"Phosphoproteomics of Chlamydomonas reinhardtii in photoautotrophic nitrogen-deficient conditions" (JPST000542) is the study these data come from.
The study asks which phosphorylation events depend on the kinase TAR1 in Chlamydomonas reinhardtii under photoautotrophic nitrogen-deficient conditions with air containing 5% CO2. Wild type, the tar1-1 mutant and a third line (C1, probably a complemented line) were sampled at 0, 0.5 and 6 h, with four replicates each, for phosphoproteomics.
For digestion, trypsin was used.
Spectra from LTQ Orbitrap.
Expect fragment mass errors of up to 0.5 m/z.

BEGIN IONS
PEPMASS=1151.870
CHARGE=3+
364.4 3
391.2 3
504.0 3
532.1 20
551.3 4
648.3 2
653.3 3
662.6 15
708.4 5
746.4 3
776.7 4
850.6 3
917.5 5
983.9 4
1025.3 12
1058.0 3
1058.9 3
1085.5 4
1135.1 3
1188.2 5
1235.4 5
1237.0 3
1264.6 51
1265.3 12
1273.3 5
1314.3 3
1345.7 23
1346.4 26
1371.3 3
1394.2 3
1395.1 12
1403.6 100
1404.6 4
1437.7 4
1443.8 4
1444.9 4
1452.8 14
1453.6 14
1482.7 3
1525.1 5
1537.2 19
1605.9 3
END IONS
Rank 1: EAT(ph)PAVDYGPEEWETM(ox)DIPNEFKPLPLLR
Confidence: good
Mods: phosphorylation on T3 and oxidation on M16; Chemical formula: C153H230N35O52PS; Matched intensity: 60%; Bonds covered: 9 of 28; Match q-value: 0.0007; Neutral mass: 3452.588 Da
Annotated peaks:
532.1 b5-H2O or b10-H2O(2+)
662.6 y11(2+)
708.4 y6
1058.0 y17(2+)
1235.4 y20(2+)
1264.6 y21(2+)
1345.7 y22(2+)
1394.2 y23-H2O(2+)
1403.6 y23(2+)
1452.8 y24(2+)
1537.2 y26(2+)